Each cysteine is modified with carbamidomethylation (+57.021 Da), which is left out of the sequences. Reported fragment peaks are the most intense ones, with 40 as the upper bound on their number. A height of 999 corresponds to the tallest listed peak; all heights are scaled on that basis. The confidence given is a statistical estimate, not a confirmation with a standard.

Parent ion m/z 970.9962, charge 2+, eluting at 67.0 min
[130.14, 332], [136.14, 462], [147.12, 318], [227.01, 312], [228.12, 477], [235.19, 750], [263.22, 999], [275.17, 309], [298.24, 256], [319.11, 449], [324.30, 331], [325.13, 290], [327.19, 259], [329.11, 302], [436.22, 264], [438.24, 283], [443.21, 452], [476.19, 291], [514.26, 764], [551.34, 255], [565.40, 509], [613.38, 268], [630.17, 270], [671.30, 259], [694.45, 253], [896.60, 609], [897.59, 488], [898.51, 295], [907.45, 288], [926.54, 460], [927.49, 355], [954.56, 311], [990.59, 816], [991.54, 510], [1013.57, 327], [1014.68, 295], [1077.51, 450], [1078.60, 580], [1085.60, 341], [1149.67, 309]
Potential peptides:
1) YVVNGM[+15.9949]LASPSLQSAM[+15.9949]IK (0.90)
PTMs: oxidation on M6 and oxidation on M16 | Error: +1.6 ppm | Explained intensity: 29% | Bond coverage: 6 of 17 | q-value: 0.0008 | Precursor neutral mass: 1939.978 Da | Residues whose order the peaks leave open: Y1-V2, V3-N4, G5-A8, P10-Q13, S14-I17
Labelled peaks: y1 (147.12) | a2 (235.19) | b2 (263.22) | b4 (476.19) | y5 (565.40) | y9 (990.59) | y9 13C (991.54) | y10 (1077.51)

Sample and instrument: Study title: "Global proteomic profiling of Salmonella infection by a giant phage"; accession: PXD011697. Derived from Salmonella phage SPN3US. Sample details: material: cells; medium: M9CA medium with glucose. The protein sample was treated with trypsin for digestion. Recorded on Orbitrap Fusion Lumos. Fragment tolerance: 0.5 m/z.